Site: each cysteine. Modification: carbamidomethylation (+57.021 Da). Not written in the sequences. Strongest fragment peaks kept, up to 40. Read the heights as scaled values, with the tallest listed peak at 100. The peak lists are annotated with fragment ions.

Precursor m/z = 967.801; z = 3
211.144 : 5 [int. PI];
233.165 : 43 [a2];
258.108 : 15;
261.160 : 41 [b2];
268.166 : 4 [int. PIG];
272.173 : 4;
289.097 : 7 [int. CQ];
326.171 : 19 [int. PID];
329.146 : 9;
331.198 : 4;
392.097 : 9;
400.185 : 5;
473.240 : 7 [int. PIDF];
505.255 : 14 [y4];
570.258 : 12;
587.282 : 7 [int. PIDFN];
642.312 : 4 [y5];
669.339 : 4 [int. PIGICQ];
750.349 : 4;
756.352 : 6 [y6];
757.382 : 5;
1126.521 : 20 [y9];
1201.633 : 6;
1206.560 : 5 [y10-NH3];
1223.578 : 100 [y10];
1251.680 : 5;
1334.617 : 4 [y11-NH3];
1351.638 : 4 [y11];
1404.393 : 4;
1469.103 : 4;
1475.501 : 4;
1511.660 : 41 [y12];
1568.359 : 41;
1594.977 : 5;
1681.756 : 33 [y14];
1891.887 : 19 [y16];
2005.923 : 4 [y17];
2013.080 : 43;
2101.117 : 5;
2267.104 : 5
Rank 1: IFYPIDFNPIGICQPPCLNHGICR
Conf.: probable
Other contenders: none found
Modifications: only the fixed ones; Monoisotopic mass: 2900.3924 Da; Intensity explained: 68%; Cleavages seen: 11 of 23; Taxon: Schistosoma mansoni; Precursor neutral mass: 2900.381 Da; Order not shown by the fragments: I1-F2, Y3-F7, P9-I10, G11-I12, P16-L18, G21-R24

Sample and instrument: Taxonomy: Schistosoma mansoni. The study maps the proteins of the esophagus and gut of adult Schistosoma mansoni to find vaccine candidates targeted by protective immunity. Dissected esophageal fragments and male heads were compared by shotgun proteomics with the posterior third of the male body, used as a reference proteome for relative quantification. Sample conditions: material: esophageal fragment; time: adult, 45 days after mouse infection. The digest was prepared with trypsin.